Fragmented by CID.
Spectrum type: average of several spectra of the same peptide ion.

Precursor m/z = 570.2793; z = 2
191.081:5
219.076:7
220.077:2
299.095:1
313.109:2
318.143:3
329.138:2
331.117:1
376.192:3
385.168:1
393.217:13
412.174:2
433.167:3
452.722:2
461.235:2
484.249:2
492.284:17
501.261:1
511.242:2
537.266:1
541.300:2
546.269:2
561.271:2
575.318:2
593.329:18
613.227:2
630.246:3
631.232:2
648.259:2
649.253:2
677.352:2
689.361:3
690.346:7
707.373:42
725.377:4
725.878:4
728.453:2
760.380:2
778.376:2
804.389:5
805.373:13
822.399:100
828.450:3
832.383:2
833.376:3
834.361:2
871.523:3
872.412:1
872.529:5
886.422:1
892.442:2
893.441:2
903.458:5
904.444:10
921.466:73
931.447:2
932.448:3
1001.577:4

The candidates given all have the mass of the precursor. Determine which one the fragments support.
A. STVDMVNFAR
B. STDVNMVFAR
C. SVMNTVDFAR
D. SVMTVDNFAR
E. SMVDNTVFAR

Pick E, SMVDNTVFAR.

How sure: firm, 99%
Assignments: 393.217 (y3); 492.284 (y4); 593.329 (y5); 707.373 (y6); 822.399 (y7); 921.466 (y8); 461.235 (y8^2); 219.076 (b2); 318.143 (b3); 433.167 (b4); 648.259 (b6); 376.192 (y3-17); 575.318 (y5-18); 689.361 (y6-18); 690.346 (y6-17); 804.389 (y7-18); 805.373 (y7-17); 903.458 (y8-18); 904.444 (y8-17); 452.722 (y8-17^2); 630.246 (b6-18); 631.232 (b6-17); 191.081 (a2); 561.271 (prec-18^2); 313.109 (int DNT-18); 329.138 (int VDN); 331.117 (int DNT); 220.077 (b2+i); 649.253 (b6+i)